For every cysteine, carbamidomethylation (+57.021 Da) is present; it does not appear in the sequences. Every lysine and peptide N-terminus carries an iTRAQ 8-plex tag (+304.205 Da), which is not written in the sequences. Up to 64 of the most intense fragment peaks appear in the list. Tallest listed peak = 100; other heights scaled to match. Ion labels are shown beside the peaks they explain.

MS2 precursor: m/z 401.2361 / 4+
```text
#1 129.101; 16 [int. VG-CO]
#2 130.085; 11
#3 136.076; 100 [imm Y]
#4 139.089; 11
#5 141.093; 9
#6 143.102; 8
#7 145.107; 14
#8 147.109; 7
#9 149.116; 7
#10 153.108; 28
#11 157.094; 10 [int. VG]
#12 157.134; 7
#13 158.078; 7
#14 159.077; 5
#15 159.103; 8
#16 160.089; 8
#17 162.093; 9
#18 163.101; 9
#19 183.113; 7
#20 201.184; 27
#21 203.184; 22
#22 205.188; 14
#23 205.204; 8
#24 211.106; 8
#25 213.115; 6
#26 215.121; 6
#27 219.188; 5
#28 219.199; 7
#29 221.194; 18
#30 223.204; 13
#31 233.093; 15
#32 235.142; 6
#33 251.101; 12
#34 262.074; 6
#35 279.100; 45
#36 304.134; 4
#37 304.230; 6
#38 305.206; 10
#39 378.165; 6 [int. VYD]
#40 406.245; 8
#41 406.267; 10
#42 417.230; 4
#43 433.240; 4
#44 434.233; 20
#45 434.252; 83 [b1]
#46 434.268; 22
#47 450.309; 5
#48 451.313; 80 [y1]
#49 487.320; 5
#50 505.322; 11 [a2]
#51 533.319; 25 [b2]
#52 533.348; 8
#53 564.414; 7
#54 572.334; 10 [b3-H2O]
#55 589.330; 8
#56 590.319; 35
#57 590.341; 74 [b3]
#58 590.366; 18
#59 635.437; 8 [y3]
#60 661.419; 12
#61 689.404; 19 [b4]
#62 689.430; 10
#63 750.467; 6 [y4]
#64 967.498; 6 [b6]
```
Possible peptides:
1) EVGVYDALK (very high, 99%)
Intensity explained: 44%; Bond coverage: 7 of 8; From protein: Malate dehydrogenase, cytoplasmic (MDH1, Q7YRU4); Protein positions: 206-214; Protein's organism: Felis catus; Measured neutral mass: 1600.915 Da; Order not shown by the fragments: A7-L8

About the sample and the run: Source organism: Felis catus. Sample details: time: 7 days post-infection. Enzymatic digestion was performed using trypsin. Acquired on TripleTOF 5600.